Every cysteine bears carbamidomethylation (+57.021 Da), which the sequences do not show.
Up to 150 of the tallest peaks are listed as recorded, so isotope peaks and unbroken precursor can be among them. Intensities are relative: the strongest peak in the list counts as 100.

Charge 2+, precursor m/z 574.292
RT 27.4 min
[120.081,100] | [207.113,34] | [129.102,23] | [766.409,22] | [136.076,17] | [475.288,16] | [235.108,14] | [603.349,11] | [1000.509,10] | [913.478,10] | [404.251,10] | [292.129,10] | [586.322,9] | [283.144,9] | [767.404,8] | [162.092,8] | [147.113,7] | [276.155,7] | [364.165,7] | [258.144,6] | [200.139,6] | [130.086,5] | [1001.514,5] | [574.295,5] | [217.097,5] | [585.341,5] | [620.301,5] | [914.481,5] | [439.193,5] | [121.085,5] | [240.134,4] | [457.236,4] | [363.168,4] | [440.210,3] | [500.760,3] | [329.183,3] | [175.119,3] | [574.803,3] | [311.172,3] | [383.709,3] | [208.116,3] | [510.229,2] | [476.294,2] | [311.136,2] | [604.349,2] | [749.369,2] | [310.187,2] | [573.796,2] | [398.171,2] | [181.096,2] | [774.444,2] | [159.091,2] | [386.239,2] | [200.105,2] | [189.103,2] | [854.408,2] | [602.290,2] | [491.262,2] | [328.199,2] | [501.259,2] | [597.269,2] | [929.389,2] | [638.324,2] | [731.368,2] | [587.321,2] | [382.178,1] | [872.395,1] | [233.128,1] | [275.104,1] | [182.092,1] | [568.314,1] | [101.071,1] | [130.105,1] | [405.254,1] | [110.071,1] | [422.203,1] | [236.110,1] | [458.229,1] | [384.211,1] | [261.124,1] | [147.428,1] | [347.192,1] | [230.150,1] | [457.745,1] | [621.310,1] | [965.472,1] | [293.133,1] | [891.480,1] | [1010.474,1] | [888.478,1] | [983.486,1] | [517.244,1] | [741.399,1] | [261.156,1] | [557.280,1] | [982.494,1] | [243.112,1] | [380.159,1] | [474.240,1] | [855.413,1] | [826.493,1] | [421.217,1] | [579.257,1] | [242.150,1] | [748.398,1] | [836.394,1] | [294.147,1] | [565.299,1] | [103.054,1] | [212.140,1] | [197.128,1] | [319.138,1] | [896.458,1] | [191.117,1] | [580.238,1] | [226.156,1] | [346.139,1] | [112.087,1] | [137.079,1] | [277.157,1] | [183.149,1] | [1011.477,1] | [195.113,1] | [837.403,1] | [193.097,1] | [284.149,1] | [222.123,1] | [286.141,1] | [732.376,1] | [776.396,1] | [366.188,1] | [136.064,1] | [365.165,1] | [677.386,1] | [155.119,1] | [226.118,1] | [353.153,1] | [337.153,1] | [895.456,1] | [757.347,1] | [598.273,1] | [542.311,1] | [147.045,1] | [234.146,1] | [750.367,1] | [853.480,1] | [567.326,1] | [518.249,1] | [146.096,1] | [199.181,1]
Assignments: y1 +K at 147.113; y2 +E at 276.155; y3 +K at 404.251; y4 +A at 475.288; y5 +Q at 603.349; y6 +Y at 766.409; y6 2+ at 383.709; y7 +F at 913.478; y8 +S at 1000.509; y8 2+ at 500.760; b2 +FS at 235.108; b3 +F at 382.178; y1-H2O at 129.102; y1-NH3 at 130.086; y2-H2O at 258.144; y3-H2O at 386.239; y5-H2O at 585.341; y5-NH3 at 586.322; y6-H2O at 748.398; y7-NH3 at 896.458; y8-H2O at 982.494; y8-NH3 at 983.486; b2-H2O at 217.097; b3-H2O at 364.165; a2 at 207.113; parent 2+ at 574.295; QA internal at 200.105; AK internal at 200.139; YQ internal at 292.129; AKE-H2O internal at 311.172; QAK internal at 328.199; AKE internal at 329.183; YQA internal at 363.168; SFY-H2O internal at 380.159; SFY internal at 398.171; YQAK internal at 491.262; immonium Q at 101.071; immonium F at 120.081; immonium Y at 136.076; immonium F isotope at 121.085; y1-H2O isotope at 130.105; immonium Y isotope at 137.079; a2 isotope at 208.116; b2 isotope at 236.110; y2 isotope at 277.157; YQ internal isotope at 293.133; b3-H2O isotope at 365.165; y6 2+ isotope at 384.211; y3 isotope at 405.254; y4 isotope at 476.294; y8 2+ isotope at 501.259; y5-NH3 isotope at 587.321; y5 isotope at 604.349; y7 isotope at 914.481; y8 isotope at 1001.514
Match: FSFYQAKEK
Assignment confidence: 99%
Mods: none | Calculated monoisotopic mass: 1146.5710 Da | Share of listed intensity explained: 74% | Bond coverage: 8 of 8 | Observed mass: 1146.569 Da | Stretches of unproven order: none

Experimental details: Recorded for this sample: run type: standard. Peptides were fragmented with HCD. The peptides are synthetic standards.